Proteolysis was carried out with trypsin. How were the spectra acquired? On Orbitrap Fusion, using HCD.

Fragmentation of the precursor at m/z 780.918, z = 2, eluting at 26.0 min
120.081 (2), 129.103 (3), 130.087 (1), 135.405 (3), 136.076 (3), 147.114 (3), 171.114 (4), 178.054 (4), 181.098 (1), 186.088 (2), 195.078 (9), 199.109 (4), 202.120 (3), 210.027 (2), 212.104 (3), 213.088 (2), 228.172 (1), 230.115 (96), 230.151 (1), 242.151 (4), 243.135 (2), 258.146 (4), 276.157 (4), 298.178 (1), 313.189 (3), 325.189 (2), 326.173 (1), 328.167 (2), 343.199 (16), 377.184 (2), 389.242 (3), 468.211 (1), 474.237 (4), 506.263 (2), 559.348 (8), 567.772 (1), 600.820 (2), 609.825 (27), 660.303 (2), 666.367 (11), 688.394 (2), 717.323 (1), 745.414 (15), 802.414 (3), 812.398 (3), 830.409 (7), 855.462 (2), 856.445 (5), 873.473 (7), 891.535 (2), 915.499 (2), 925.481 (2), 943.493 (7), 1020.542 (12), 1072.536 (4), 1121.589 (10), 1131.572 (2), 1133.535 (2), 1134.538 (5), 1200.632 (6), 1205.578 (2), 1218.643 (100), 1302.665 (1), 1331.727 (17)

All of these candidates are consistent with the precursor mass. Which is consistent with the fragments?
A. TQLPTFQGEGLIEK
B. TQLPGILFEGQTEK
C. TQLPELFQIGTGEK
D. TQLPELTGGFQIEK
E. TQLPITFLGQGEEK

TQLPTFQGEGLIEK, listed as A. Matched b and y ion counts: 15 for A, 9 for B, 9 for C, 10 for D and 9 for E.

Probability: 99%
Interpreted peaks:
120.081: imm. F
129.103: y_1-H2O
130.087: y_1-NH3
147.114: y_1
171.114: int GL
181.098: int PT-H2O
186.088: int QG
199.109: int PT
202.120: a_2
212.104: b_2-H2O
213.088: b_2-NH3
230.115: b_2
242.151: int QL
243.135: int IE
258.146: y_2-H2O
276.157: y_2
325.189: b_3-H2O
326.173: b_3-NH3
343.199: b_3
377.184: int TFQ
389.242: y_3
474.237: int PTFQ
559.348: y_5
600.820: y_11-H2O^2+
609.825: y_11^2+
660.303: int PTFQGE
666.367: y_12^2+
688.394: y_6
745.414: y_7
855.462: y_8-H2O
856.445: y_8-NH3
873.473: y_8
1020.542: y_9
1121.589: y_10
1200.632: y_11-H2O
1218.643: y_11
1331.727: y_12